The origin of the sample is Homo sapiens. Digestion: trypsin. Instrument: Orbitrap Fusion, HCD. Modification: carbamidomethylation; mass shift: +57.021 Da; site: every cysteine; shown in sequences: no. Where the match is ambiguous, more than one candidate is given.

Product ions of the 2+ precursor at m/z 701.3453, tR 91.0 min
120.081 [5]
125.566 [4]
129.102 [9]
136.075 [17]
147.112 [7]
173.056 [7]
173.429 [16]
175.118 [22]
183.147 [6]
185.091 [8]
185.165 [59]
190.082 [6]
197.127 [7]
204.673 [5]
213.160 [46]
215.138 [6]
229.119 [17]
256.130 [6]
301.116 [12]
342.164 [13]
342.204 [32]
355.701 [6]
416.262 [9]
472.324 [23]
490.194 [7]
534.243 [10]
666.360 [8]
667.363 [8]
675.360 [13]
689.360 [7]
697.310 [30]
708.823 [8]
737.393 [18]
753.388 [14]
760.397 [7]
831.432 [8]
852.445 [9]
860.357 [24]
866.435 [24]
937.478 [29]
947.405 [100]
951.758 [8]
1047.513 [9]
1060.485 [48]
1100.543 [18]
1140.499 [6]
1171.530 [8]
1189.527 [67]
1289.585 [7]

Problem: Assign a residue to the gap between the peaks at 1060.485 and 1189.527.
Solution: The gap is 129.042, which matches glutamate (E), residue mass 129.043.

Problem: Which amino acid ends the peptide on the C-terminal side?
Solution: R = arginine.

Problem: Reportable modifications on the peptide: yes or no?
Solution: The answer is no.

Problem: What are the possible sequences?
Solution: IVEISYYNMNR (confidence 0.99)

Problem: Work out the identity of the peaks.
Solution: {"y1": 175.12, "y4": 534.24, "y5": 697.31, "y7": 947.41, "y8": 1060.49, "y9": 1189.53, "b2": 213.16, "b3": 342.20, "y9-H2O": 1171.53, "a2": 185.17, "VE internal": 229.12, "Y immonium": 136.08}

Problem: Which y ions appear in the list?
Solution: y1, y4, y5, y7, y8 and y9.

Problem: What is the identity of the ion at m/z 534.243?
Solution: The peak at m/z 534.243 comes from y4, that is, the last 4 residues (NMNR), charge 1+.

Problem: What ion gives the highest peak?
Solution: That's y7 at m/z 947.405, in other words the last 7 residues (SYYNMNR), charge 1+.

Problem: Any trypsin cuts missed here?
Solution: None.